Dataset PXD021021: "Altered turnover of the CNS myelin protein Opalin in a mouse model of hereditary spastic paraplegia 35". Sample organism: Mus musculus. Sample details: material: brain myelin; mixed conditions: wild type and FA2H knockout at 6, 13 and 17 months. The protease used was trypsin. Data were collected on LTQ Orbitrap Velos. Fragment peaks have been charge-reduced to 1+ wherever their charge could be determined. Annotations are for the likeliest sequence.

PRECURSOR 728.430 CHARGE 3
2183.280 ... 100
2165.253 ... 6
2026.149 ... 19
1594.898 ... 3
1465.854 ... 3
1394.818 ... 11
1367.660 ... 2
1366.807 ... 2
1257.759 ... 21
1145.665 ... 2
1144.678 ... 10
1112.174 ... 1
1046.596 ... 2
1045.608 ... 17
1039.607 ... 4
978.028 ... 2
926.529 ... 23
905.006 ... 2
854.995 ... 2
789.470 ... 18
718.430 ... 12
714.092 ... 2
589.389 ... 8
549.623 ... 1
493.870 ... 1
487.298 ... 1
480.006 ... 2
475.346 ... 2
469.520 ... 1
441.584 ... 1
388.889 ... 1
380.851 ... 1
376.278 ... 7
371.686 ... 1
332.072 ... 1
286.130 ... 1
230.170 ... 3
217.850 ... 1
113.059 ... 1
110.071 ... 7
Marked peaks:
- 376.278: y1
- 475.346: y2
- 589.389: y3
- 718.430: y4
- 789.470: y5
- 926.529: y6
- 1039.607: y7
- 1045.608: b5
- 1144.678: b6
- 1257.759: b7
- 1394.818: b8
- 1465.854: b9
- 1594.898: b10
- 2183.280: prec
- 110.071: imm. H
- 230.170: whole tag
Matches:
1) [+229.1629]-K[+229.1629]TQNDVLHAENVK[+229.1629] (confidence 0.99)
Modifications: a TMT 6/10/11-plex tag on the N-terminus, a TMT 6/10/11-plex tag on K1 and a TMT 6/10/11-plex tag on K13
Bond coverage: 8 of 12
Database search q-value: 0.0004
Source protein: Radixin (Rdx, P26043)
Residues: 544-556
Organism: Mus musculus
Measured neutral mass: 2182.268 Da